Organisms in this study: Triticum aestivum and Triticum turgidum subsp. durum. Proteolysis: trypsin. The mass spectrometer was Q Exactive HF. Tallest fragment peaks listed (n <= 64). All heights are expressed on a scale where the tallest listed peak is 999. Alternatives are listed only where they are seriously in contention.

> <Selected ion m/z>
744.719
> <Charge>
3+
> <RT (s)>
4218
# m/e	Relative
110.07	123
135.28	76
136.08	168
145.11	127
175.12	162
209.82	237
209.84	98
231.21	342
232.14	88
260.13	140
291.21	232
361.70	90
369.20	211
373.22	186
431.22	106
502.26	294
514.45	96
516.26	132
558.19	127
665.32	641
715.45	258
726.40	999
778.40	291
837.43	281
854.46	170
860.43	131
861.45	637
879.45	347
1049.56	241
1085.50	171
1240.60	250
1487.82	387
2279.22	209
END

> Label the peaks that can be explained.
110.07  imm(H)
136.08  imm(Y)
145.11  intact tag
175.12  y1
232.14  y2
260.13  b1
369.20  y3
373.22  b2
502.26  b3
516.26  y4
665.32  b4
726.40  y6
778.40  b5
837.43  y7-NH3
854.46  y7
861.45  b6-H2O
879.45  b6
1049.56  b8
1240.60  y11

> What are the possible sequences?
[iTRAQ4plex]-N[Deamidated]IEYLTLGVDDQPLFHGR (confidence 99%)

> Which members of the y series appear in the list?
y1, y2, y3, y4, y6, y7 and y11.

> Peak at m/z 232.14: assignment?
The identity of the m/z 232.14 peak is y2: the last 2 residues (GR), charge 1+.